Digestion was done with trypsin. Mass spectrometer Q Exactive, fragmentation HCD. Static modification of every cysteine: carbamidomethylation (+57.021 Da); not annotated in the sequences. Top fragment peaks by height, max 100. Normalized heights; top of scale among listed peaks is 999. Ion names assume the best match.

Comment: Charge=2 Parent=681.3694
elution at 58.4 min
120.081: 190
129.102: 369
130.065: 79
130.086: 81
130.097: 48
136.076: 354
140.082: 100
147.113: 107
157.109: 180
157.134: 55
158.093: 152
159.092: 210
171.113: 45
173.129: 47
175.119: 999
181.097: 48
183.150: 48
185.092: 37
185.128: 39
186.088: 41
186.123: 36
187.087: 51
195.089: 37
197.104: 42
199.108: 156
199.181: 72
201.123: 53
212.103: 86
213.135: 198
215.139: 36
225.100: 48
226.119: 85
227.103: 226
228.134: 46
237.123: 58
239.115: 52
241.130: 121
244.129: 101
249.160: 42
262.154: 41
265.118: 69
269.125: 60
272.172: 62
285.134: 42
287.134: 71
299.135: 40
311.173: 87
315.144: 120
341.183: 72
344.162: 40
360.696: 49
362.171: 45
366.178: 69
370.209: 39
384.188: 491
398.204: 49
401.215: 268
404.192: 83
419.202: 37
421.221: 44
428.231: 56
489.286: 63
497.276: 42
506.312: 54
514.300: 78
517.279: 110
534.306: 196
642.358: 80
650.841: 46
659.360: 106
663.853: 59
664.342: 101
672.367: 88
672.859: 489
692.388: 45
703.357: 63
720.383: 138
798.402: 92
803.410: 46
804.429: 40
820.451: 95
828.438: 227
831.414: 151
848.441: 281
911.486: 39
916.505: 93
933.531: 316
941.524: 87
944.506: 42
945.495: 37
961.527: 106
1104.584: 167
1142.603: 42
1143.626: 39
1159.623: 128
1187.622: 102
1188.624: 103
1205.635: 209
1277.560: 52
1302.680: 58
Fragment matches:
175.119: y1
401.215: y3
514.300: y4
642.358: y5
828.438: y6
941.524: y7
1104.584: y8
1205.635: y9
421.221: b3
534.306: b4
720.383: b5
360.696: b5²⁺
848.441: b6
961.527: b7
1187.622: b9
157.109: y1-H2O
158.093: y1-NH3
287.134: y2-NH3
384.188: y3-NH3
497.276: y4-NH3
241.130: b2-NH3
404.192: b3-NH3
517.279: b4-NH3
703.357: b5-NH3
831.414: b6-NH3
944.506: b7-NH3
506.312: a4
692.388: a5
820.451: a6
933.531: a7
1159.623: a9
672.367: prec-H2O²⁺
672.859: prec-NH3²⁺
199.108: int PE-CO
227.103: int PE
237.123: int TY-CO
265.118: int TY
315.144: int WQ
428.231: int IWQ
136.076: imm(Y)
159.092: imm(W)
1188.624: b9 13C
Best hit: RTYIWQIPER - 99%
Chemical formula: C63H96N18O16; Precursor error: -0.7 ppm; Bonds covered: 8 of 9; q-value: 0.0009; Peptide ends: one end was not made by the enzyme; Order taken from the database: P8-E9